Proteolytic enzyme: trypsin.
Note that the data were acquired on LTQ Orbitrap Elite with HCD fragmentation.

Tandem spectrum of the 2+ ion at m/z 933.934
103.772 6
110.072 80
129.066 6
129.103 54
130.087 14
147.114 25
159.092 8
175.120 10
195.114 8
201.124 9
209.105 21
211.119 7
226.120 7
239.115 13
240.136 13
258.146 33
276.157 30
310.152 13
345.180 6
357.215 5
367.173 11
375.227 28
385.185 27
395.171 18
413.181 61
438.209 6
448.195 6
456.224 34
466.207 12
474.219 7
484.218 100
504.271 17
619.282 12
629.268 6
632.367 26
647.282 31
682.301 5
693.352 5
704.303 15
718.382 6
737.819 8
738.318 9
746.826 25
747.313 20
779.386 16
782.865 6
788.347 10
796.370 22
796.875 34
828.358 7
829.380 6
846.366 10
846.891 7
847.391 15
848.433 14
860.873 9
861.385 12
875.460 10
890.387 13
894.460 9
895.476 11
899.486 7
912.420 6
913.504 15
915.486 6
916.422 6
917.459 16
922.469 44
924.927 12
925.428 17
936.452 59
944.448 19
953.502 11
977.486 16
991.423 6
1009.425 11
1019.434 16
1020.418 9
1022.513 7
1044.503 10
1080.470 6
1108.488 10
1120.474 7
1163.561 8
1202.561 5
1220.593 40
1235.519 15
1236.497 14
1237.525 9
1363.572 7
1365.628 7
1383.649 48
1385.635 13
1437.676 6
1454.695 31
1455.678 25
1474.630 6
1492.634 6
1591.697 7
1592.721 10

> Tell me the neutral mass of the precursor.
A neutral mass of 1865.853 Da follows from (m/z − 1.00728) × 2.

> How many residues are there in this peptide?
Number of residues: 16.

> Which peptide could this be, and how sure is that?
SSTHAYGWETDKEVEK (very high, 99%)

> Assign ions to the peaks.
immonium H at 110.07; y1-H2O at 129.10; y1-NH3 at 130.09; y1 at 147.11; immonium W at 159.09; internal-HA at 209.11; internal-TH-CO at 211.12; internal-TH at 239.12; y2-H2O at 258.15; y2 at 276.16; internal-THA at 310.15; internal-TDK at 345.18; y3-H2O at 357.22; y3 at 375.23; a4 at 385.19; b4-H2O at 395.17; b4 at 413.18; a5 at 456.22; b5-H2O at 466.21; internal-ETDK at 474.22; b5 at 484.22; y4 at 504.27; b6-H2O at 629.27; y5 at 632.37; b6 at 647.28; b12^2 at 682.30; b7 at 704.30; b13-H2O^2 at 737.82; b13-NH3^2 at 738.32; b13^2 at 746.83; b14^2 at 796.37; b14^2 iso1 at 796.88; y14^2 at 846.89; y7 at 848.43; b15^2 at 860.87; b8 at 890.39; precursor-H2O^2 at 924.93; precursor-NH3^2 at 925.43; y8 at 977.49; b9 at 1019.43; b10 at 1120.47; y9 at 1163.56; y10-H2O at 1202.56; y10 at 1220.59; b11 at 1235.52; b12 at 1363.57; y11-H2O at 1365.63; y11 at 1383.65; y12-NH3 at 1437.68; y12 at 1454.70; b13-H2O at 1474.63; b13 at 1492.63; b14 at 1591.70

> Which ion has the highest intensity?
m/z 484.218 corresponds to b5, i.e. the first 5 residues (SSTHA), charge 1+.

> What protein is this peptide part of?
Cysteine desulfurase, mitochondrial (NFS1, P87185), residues 120 to 135.

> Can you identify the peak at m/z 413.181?
m/z: 413.181 | Ion: b4 | Description: the first 4 residues (SSTH), charge 1+

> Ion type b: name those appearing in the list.
b4, b5, b6, b7, b8, b9, b10, b11, b12, b13, b14 and b15.